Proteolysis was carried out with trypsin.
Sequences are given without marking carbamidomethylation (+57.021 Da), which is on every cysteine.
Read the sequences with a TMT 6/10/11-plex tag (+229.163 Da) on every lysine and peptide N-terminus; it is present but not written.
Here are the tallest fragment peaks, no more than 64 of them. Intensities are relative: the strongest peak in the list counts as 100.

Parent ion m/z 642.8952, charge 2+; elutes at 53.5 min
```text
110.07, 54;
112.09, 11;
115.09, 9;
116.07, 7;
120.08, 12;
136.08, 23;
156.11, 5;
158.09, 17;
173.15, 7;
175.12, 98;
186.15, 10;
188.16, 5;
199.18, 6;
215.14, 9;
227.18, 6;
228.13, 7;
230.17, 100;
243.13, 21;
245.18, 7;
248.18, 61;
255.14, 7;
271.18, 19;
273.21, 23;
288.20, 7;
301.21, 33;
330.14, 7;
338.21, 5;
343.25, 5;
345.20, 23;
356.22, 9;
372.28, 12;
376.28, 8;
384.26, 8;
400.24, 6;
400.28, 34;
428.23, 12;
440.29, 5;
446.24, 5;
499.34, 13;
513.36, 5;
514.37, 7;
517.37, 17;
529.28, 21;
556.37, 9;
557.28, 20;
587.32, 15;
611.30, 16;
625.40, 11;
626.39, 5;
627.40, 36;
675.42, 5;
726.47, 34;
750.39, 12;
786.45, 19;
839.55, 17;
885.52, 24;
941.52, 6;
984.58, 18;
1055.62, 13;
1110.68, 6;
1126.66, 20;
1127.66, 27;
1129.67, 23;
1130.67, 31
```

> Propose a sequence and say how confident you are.
AVVGAVLVGDR (confident, 99%)

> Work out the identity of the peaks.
{"cleaved tag": 230.17, "y1": 175.12, "b5": 627.40, "b2": 400.28, "b6": 726.47, "b1": 301.21, "y9": 885.52, "a1": 273.21, "y8": 786.45, "y10": 984.58, "b7": 839.55, "y1-NH3": 158.09, "b3": 499.34, "a2": 372.28, "imm. R-NH3": 112.09, "b4": 556.37, "y3-NH3": 330.14, "internal VGA": 228.13, "b10": 1110.68, "y4": 446.24}

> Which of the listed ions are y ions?
y1, y4, y8, y9 and y10.

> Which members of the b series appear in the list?
b1, b2, b3, b4, b5, b6, b7 and b10.